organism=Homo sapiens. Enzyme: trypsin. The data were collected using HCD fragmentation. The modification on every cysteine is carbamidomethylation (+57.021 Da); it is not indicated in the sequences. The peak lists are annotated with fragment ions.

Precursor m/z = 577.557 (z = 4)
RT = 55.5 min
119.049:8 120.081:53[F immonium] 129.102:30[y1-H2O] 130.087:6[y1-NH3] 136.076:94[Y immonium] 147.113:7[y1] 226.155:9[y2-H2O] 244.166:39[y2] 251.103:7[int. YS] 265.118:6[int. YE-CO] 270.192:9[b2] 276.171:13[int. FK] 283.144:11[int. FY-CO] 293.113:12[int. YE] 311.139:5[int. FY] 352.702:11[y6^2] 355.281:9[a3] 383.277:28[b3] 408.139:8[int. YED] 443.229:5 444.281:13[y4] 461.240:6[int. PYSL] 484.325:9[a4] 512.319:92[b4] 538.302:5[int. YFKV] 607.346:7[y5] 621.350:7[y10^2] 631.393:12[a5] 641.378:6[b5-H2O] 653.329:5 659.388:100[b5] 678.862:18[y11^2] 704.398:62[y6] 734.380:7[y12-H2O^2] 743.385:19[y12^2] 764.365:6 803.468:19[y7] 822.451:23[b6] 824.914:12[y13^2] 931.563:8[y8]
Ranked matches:
  RLIEFYEDYFKVPYSLPK (99%)
Mods: none
Molecular formula: C113H163N23O29
Calculated monoisotopic mass: 2306.1987 Da
Matched intensity: 97%
Organism: Homo sapiens
Measured neutral mass: 2306.199 Da